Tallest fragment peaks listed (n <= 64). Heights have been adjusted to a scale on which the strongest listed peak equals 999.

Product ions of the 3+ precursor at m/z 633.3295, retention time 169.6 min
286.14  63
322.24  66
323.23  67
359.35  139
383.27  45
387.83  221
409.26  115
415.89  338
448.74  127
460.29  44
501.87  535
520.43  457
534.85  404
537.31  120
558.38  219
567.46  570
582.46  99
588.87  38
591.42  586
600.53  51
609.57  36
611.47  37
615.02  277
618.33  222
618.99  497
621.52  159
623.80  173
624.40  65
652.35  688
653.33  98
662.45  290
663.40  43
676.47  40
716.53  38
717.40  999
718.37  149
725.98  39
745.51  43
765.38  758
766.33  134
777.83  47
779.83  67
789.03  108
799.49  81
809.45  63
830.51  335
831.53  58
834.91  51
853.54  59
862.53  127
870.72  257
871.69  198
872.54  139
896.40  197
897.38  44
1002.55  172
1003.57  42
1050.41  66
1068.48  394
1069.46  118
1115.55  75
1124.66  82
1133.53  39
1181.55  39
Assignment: (+229.16)-MVSAVLN(+0.98)GMLDQSFR (good, 95%)
Monoisotopic mass: 1896.9640 Da
Precursor error: +1.4 ppm
Matched intensity: 74%
Backbone bonds with an ion: 12 of 14
Species: Homo sapiens
Residues whose order the peaks leave open: M1-V2, N7-G8
Ion assignments:
* 322.24 = y(2)
* 409.26 = y(3)
* 537.31 = y(4)
* 652.35 = y(5)
* 765.38 = y(6)
* 383.27 = y(6)(2+)
* 896.40 = y(7)
* 448.74 = y(7)(2+)
* 1068.48 = y(9)
* 534.85 = y(9)(2+)
* 1181.55 = y(10)
* 591.42 = y(10)(2+)
* 676.47 = y(12)(2+)
* 460.29 = b(2)
* 618.33 = b(4)
* 717.40 = b(5)
* 359.35 = b(5)(2+)
* 830.51 = b(6)
* 415.89 = b(6)(2+)
* 1002.55 = b(8)
* 501.87 = b(8)(2+)
* 1133.53 = b(9)
* 567.46 = b(9)(2+)
* 623.80 = b(10)(2+)
* 745.51 = b(12)(2+)
* 789.03 = b(13)(2+)
* 862.53 = b(14)(2+)
* 582.46 = y(10)-H2O(2+)
* 1115.55 = b(9)-H2O
* 558.38 = b(9)-H2O(2+)
* 615.02 = b(10)-H2O(2+)
* 853.54 = b(14)-H2O(2+)
* 653.33 = y(5) 13C
* 718.37 = b(5) 13C
* 766.33 = y(6) 13C
* 831.53 = b(6) 13C
* 897.38 = y(7) 13C
* 1003.57 = b(8) 13C
* 1069.46 = y(9) 13C

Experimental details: Source species: Homo sapiens. Urea lysis, reduction/alkylation, methanol/chloroform precipitation, LysC/trypsin digestion, TMT 11-plex labelling, high-pH reversed-phase fractionation into 24 pooled fractions; nanoLC 190 min gradient on Orbitrap Fusion Lumos. Recorded for this sample: run type: fraction series; strain: Jurkat; material: cells; health: T-cell acute lymphoblastic leukemia cell line; time: 4 hours; tmt channels: vehicle (DMSO) x3, ALV1 1 µM, ALV2 1 µM; fraction: 4. The protein sample was treated with trypsin for digestion. Instrument: Orbitrap Fusion Lumos, CID. MS2 resolution: low (0.5 m/z tolerance).